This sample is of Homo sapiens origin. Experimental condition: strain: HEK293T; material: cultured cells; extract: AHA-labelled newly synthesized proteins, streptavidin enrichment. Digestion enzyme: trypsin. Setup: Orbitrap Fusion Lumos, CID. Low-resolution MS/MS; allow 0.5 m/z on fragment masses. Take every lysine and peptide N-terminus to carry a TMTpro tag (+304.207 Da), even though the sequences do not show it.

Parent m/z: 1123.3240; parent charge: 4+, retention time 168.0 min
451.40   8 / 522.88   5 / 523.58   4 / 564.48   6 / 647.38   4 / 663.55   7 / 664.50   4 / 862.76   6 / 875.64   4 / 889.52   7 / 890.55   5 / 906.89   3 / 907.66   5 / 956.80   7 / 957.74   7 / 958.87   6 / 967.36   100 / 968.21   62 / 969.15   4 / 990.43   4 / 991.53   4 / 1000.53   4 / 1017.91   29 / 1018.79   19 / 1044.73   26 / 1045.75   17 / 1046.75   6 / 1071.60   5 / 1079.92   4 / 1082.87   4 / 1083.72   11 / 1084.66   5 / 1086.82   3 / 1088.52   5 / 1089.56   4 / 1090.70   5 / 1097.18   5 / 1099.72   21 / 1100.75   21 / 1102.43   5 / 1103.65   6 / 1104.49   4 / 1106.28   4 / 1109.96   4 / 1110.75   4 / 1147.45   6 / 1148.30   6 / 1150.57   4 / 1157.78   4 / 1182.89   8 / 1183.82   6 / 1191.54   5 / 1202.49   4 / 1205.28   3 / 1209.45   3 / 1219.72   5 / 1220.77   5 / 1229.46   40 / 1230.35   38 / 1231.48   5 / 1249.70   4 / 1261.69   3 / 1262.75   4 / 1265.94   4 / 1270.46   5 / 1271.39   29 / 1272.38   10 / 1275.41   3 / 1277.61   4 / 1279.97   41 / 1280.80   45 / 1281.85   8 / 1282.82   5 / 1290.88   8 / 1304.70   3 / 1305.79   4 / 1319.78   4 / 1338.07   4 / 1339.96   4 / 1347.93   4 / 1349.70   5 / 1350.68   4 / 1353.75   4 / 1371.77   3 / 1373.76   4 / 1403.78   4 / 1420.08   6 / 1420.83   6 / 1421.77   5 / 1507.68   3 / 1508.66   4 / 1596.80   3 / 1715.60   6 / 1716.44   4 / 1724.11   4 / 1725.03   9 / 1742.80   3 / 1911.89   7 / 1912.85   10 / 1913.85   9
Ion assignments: y1 +K at 451.40, y2 +L at 564.48, y3 +V at 663.55, y7 at 1044.73, y8 +I at 1157.78, y15++ at 967.36, y16++ +T at 1017.91, y19++ +AQM at 1182.89, y22++ +VSQ at 1339.96, b6 at 1088.52, b8 +NF at 1349.70, b9 +A at 1420.83, b10 +S at 1507.68, b14 at 1911.89, b17++ +SQA at 1099.72, b19++ +QM at 1229.46, b20++ +T at 1279.97, b6-NH3 at 1071.60, b12-NH3 at 1725.03, y7 M+1 at 1045.75, b6 M+1 at 1089.56, b8 M+1 at 1350.68, b9 M+1 at 1421.77, b10 M+1 at 1508.66, b14 M+1 at 1912.85
Match: MLDNFYNFASSFAVSQAQMTPSPSEMFIPANVVLK - 0.99
Precursor mass error: +0.3 ppm; Intensity explained: 41%; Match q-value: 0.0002; Taxon: Homo sapiens; Neutral mass: 4489.267 Da; Stretches of unproven order: M1-Y6, N7-F8, S11-A13, S15-Q16, Q18-M19, P21-F27, P29-V32